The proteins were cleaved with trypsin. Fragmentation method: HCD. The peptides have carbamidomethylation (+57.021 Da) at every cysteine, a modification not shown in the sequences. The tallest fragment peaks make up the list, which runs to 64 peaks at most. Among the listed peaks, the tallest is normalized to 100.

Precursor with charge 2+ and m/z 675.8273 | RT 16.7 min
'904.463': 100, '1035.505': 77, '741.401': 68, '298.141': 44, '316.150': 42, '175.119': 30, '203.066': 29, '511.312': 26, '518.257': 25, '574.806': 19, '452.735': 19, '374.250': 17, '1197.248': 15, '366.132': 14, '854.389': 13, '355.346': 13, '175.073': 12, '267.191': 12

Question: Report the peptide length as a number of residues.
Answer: Residue count: 11.

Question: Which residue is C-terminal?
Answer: The residue is arginine (R).

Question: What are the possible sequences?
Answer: DSIMYTEHAKR
Certainty: 0.99
Next best: -

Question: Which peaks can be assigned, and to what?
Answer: a2 = 175.07; y1 = 175.12; b2 = 203.07; b3-H2O = 298.14; b3 = 316.15; y3 = 374.25; y7²⁺ = 452.74; y4 = 511.31; y8²⁺ = 518.26; y6 = 741.40; y7 = 904.46; y8 = 1035.51

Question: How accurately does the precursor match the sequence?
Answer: The deviation from the calculated m/z of 675.8272 is +0.2 ppm.